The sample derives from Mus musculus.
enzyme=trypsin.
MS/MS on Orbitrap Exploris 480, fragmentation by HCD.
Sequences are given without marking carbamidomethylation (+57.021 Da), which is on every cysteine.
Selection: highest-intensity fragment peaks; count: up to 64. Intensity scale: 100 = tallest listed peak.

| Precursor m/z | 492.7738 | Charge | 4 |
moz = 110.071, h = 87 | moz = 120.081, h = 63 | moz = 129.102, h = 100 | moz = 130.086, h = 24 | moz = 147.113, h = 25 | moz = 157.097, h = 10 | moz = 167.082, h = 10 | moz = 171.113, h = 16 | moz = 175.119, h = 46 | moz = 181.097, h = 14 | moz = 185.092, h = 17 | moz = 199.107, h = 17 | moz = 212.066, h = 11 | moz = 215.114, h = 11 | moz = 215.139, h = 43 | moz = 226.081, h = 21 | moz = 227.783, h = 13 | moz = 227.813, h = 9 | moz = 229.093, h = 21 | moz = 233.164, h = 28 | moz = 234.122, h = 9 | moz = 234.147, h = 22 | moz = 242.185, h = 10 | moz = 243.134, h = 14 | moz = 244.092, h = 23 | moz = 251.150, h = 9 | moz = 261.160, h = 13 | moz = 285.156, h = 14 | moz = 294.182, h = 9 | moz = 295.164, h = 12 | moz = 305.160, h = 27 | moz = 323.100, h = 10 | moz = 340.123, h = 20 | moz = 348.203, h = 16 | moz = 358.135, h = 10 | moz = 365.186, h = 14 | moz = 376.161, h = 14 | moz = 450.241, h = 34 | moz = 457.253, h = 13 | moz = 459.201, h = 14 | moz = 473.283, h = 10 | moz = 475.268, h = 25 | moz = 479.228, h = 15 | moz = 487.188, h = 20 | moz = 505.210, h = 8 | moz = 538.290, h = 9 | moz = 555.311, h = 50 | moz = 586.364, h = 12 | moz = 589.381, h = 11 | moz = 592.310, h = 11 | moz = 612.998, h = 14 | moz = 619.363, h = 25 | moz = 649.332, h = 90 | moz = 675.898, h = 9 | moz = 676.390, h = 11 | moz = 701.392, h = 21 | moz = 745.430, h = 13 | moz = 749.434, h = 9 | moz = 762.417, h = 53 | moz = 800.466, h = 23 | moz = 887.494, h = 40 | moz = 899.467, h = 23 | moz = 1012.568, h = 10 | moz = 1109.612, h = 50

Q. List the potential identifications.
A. IENNFLKPLHIGLNMSK (almost certain)

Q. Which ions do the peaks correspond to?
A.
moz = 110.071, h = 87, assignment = imm. H | moz = 120.081, h = 63, assignment = imm. F | moz = 129.102, h = 100, assignment = y1-H2O | moz = 130.086, h = 24, assignment = y1-NH3 | moz = 147.113, h = 25, assignment = y1 | moz = 157.097, h = 10, assignment = unknown | moz = 167.082, h = 10, assignment = unknown | moz = 171.113, h = 16, assignment = internal-IG | moz = 175.119, h = 46, assignment = unknown | moz = 181.097, h = 14, assignment = unknown | moz = 185.092, h = 17, assignment = unknown | moz = 199.107, h = 17, assignment = unknown | moz = 212.066, h = 11, assignment = unknown | moz = 215.114, h = 11, assignment = unknown | moz = 215.139, h = 43, assignment = a2 | moz = 226.081, h = 21, assignment = internal-EN-H2O | moz = 227.783, h = 13, assignment = unknown | moz = 227.813, h = 9, assignment = unknown | moz = 229.093, h = 21, assignment = internal-NN | moz = 233.164, h = 28, assignment = internal-FL-CO | moz = 234.122, h = 9, assignment = unknown | moz = 234.147, h = 22, assignment = y2 | moz = 242.185, h = 10, assignment = internal-LK | moz = 243.134, h = 14, assignment = b2 | moz = 244.092, h = 23, assignment = internal-EN | moz = 251.150, h = 9, assignment = internal-LH | moz = 261.160, h = 13, assignment = internal-FL | moz = 285.156, h = 14, assignment = internal-GLN | moz = 294.182, h = 9, assignment = unknown | moz = 295.164, h = 12, assignment = unknown | moz = 305.160, h = 27, assignment = unknown | moz = 323.100, h = 10, assignment = unknown | moz = 340.123, h = 20, assignment = internal-ENN-H2O | moz = 348.203, h = 16, assignment = internal-PLH | moz = 358.135, h = 10, assignment = internal-ENN | moz = 365.186, h = 14, assignment = y3 | moz = 376.161, h = 14, assignment = internal-NNF | moz = 450.241, h = 34, assignment = y8++ | moz = 457.253, h = 13, assignment = unknown | moz = 459.201, h = 14, assignment = unknown | moz = 473.283, h = 10, assignment = unknown | moz = 475.268, h = 25, assignment = unknown | moz = 479.228, h = 15, assignment = y4 | moz = 487.188, h = 20, assignment = unknown | moz = 505.210, h = 8, assignment = unknown | moz = 538.290, h = 9, assignment = unknown | moz = 555.311, h = 50, assignment = y10++ | moz = 586.364, h = 12, assignment = unknown | moz = 589.381, h = 11, assignment = unknown | moz = 592.310, h = 11, assignment = y5 | moz = 612.998, h = 14, assignment = unknown | moz = 619.363, h = 25, assignment = y11++ | moz = 649.332, h = 90, assignment = y6 | moz = 675.898, h = 9, assignment = y12++ | moz = 676.390, h = 11, assignment = unknown | moz = 701.392, h = 21, assignment = unknown | moz = 745.430, h = 13, assignment = b13++ | moz = 749.434, h = 9, assignment = y13++ | moz = 762.417, h = 53, assignment = y7 | moz = 800.466, h = 23, assignment = unknown | moz = 887.494, h = 40, assignment = unknown | moz = 899.467, h = 23, assignment = y8 | moz = 1012.568, h = 10, assignment = y9 | moz = 1109.612, h = 50, assignment = y10